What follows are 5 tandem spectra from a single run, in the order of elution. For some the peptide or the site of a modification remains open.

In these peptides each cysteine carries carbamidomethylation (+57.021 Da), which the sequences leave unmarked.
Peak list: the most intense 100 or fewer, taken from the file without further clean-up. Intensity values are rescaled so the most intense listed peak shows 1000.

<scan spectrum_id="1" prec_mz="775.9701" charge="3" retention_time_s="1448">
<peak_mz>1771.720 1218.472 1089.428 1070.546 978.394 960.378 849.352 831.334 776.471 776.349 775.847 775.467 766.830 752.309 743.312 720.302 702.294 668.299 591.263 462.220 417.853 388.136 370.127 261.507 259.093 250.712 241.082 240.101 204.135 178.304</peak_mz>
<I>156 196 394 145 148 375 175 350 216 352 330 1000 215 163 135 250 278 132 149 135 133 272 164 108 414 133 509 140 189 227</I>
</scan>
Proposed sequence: KAEEEDEEEEEEEEEEEGK with an M+1 precursor, probability 99%
Measured neutral mass: 2324.888 Da (M+1 peak); Stretches of unproven order: K1-D6, G18-K19
Peak labels: 241.082 internal EE-H2O | 259.093 internal EE | 1089.428 b9 | 960.378 b8 | 831.334 b7 | 702.294 b6 | 388.136 internal EEE | 720.302 y6 | 1218.472 b10 | 204.135 y2 | 849.352 y7 | 370.127 internal EEE-H2O | 591.263 y5 | 978.394 y8 | 462.220 y4

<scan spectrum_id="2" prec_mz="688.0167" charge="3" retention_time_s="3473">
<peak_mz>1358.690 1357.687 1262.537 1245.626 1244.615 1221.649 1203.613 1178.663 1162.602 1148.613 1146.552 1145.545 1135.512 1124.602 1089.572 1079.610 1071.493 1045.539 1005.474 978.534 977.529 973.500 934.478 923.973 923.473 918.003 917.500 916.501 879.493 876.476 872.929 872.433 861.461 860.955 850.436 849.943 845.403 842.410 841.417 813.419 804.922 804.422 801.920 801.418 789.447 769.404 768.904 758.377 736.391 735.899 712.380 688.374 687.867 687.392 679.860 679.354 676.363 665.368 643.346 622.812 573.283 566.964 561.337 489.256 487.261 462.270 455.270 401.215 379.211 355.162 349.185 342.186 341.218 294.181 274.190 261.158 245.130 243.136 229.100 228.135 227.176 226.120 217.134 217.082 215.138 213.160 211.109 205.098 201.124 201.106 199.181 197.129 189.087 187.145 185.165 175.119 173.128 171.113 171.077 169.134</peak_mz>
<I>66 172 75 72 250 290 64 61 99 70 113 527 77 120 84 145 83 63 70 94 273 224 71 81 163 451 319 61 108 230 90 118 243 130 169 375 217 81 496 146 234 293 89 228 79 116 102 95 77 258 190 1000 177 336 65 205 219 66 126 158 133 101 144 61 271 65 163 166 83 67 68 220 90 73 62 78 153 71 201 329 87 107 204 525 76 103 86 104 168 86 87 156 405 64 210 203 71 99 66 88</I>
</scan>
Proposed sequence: SEFPMILVGN(deam)KSDLEPER, probability 98%
Measured neutral mass: 2061.028 Da; Stretches of unproven order: S1-E2, G9-N10, L14-E15, P16-E17
Peak labels: 1145.545 y10 | 217.082 b2 | 189.087 a2 | 849.943 y15(2+) | 735.899 y13(2+) | 1244.615 y11 | 801.418 y14(2+) | 973.500 y8 | 342.186 internal PMI | 845.403 y7 | 679.354 y12(2+) | 175.119 y1 | 1357.687 y12 | 401.215 y3 | 455.270 internal PMIL | 923.473 y16(2+) | 622.812 y11(2+) | 573.283 y10(2+) | 643.346 y5 | 1146.552 y10 isotope | 566.964 y15(3+) | 758.377 y6 | 801.920 y14(2+) isotope | 1071.493 y9-NH3 | 923.973 y16(2+) isotope | 1245.626 y11 isotope | 1358.690 y12 isotope | 679.860 y12(2+) isotope | 489.256 internal FPMI

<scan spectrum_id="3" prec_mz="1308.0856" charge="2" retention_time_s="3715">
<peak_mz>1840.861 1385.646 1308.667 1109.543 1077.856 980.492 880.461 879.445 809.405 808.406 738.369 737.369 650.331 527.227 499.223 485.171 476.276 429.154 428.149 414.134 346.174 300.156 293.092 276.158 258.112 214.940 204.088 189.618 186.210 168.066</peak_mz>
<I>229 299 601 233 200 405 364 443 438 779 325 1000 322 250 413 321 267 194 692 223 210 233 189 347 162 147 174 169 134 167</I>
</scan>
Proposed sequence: LCYM(ox)ALDFEQEMSTAASSSSLEK with an M+1 precursor, probability 55%; LCYMALDFEQEM(ox)STAASSSSLEK with an M+1 precursor, probability 30%
Measured neutral mass: 2614.157 Da (M+1 peak)
Peak labels, taking the likeliest candidate: 737.369 y7 | 808.406 y8 | 879.445 y9 | 809.405 y8 isotope | 980.492 y10 | 276.158 y2 | 738.369 y7 isotope | 650.331 y6 | 476.276 y4 | 300.156 internal ALD

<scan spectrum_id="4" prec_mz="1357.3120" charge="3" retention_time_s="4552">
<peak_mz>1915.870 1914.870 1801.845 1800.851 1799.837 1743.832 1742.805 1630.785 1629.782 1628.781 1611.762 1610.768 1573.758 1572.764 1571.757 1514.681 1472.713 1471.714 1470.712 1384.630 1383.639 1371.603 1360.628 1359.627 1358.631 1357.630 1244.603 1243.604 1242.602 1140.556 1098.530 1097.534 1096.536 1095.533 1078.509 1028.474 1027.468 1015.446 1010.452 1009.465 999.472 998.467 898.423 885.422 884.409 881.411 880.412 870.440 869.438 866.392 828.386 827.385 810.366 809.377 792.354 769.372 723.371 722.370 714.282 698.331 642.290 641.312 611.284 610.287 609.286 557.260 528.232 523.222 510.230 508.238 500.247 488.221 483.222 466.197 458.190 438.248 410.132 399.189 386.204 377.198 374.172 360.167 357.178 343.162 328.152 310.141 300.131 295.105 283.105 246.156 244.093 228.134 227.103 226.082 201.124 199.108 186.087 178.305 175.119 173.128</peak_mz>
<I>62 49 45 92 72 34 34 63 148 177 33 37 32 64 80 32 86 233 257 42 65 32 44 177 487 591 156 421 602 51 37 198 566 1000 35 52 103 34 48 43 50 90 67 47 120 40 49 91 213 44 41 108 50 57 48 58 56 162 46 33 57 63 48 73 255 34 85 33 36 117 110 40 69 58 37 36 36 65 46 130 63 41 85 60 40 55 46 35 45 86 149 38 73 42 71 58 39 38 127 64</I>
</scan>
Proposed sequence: SLGQNPTEAELQN(deam)MINEVDADGNGTIDFPEFLTMMAR, probability 60%; SLGQNPTEAELQNMINEVDADGNGTIDFPEFLTMMAR with an M+1 precursor, probability 25%
Measured neutral mass: 4068.914 Da
Peak labels, taking the likeliest candidate: 1095.533 y9 | 1242.602 y10 | 1096.536 y9 isotope | 1243.604 y10 isotope | 1470.712 y12 | 609.286 y5 | 1471.714 y12 isotope | 869.438 y7 | 1097.534 y9 2nd isotope | 1628.781 y14 | 722.370 y6 | 1244.603 y10 2nd isotope | 244.093 internal QN(deam) | 1629.782 y14 isotope | 377.198 y3 | 175.119 y1 | 508.238 y4 | 500.247 b5 | 827.385 b8 | 1027.468 b10 | 1800.851 y16 isotope | 870.440 y7 isotope | 1472.713 y12 2nd isotope | 246.156 y2 | 357.178 internal LQN(deam) | 528.232 internal PTEAE | 1571.757 y13 | 610.287 y5 isotope | 227.103 internal PE | 1799.837 y16 | 201.124 b2 | 483.222 b5-NH3 | 898.423 b9 | 399.189 internal PTEA | 1383.639 b13 | 1572.764 y13 isotope | 173.128 a2 | 1630.785 y14 2nd isotope | 374.172 internal FPE | 641.312 internal PTEAEL | 1915.870 y17 isotope | 343.162 internal NEV | 199.108 internal PT | 809.377 b8-H2O | 723.371 y6 isotope | 310.141 internal PTE-H2O | 1028.474 b10 isotope | 1140.556 b11 | 810.366 b8-NH3 | 999.472 a10 | 1914.870 y17 | 880.412 b9-H2O | 1010.452 b10-NH3 | 386.204 b4 | 300.131 internal GQN | 1801.845 y16 2nd isotope | 1009.465 b10-H2O | 1384.630 b13 isotope | 360.167 y3-NH3 | 828.386 b8 isotope | 881.411 b9-H2O isotope | 488.221 internal LQN(deam)M | 328.152 internal PTE | 186.087 internal GQ | 228.134 internal IN | 1098.530 y9 3rd isotope | 458.190 internal NEVD | 1078.509 y9-NH3 | 1573.758 y13 2nd isotope | 1514.681 b14

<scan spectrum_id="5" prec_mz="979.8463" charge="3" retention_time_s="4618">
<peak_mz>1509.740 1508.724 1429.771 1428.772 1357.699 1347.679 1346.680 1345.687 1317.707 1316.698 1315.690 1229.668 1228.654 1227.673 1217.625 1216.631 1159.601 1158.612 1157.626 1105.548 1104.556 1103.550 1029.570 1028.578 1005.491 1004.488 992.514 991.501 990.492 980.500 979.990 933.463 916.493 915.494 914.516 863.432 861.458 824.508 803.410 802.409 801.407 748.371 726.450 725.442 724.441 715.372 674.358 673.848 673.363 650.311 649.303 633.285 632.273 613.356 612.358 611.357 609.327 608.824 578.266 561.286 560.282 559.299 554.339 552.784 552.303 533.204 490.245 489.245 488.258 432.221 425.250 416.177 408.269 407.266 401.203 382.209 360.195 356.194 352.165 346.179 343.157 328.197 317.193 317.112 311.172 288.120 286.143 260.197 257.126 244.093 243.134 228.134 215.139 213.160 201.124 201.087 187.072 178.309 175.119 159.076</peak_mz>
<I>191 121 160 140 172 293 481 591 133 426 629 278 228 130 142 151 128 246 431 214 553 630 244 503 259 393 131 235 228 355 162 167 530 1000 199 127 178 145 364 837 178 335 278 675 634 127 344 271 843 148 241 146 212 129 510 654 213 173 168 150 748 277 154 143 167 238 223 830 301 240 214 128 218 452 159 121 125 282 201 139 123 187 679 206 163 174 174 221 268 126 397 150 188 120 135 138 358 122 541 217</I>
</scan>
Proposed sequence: VGAGAPVYM(ox)AAVLEYLTAEVLELAGN(deam)AAR with an M+1 precursor, probability 90%
Measured neutral mass: 2936.517 Da (M+1 peak); Stretches of unproven order: V1-A3, G4-A5, P6-V7, M9-A10, T17-V20
Peak labels: 915.494 y9 | 673.363 y7 | 802.409 y8 | 489.245 y5 | 560.282 y6 | 317.193 y3 | 1103.550 b12 | 1315.690 y13 | 1345.687 b14 | 1104.556 b12 isotope | 175.119 y1 | 916.493 y9 isotope | 1346.680 b14 isotope | 1316.698 y13 isotope | 1004.488 b11 | 803.410 y8 isotope | 1347.679 b14 2nd isotope | 356.194 b5 | 257.126 internal GAGA | 1005.491 b11 isotope | 649.303 internal PVYM(ox)AA | 432.221 y4 | 490.245 y5 isotope | 1509.740 b15 isotope | 328.197 a5 | 578.266 internal PVYM(ox)A | 552.303 b7 | 933.463 b10 | 1429.771 y14 isotope | 401.203 internal TAEV | 1216.631 b13 | 228.134 b3 | 561.286 y6 isotope | 650.311 internal PVYM(ox)AA isotope | 1217.625 b13 isotope | 1428.772 y14 | 1317.707 y13 2nd isotope | 715.372 b8 | 244.093 internal AGN(deam) | 360.195 internal PVY | 1508.724 b15

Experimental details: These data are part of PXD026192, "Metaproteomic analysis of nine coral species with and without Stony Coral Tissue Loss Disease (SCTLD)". Metaproteomic survey of the coral holobiont in nine reef-building coral species sampled as apparently healthy colonies or colonies with Stony Coral Tissue Loss Disease (SCTLD), to find molecular traits of disease progression shared across species. The runs here cover six species. Recorded for this sample: organism: Pseudodiploria clivosa; material: coral nubbin (tissue with skeleton). Enzyme used for proteolysis: trypsin. What were the spectra measured on? Orbitrap Fusion Lumos.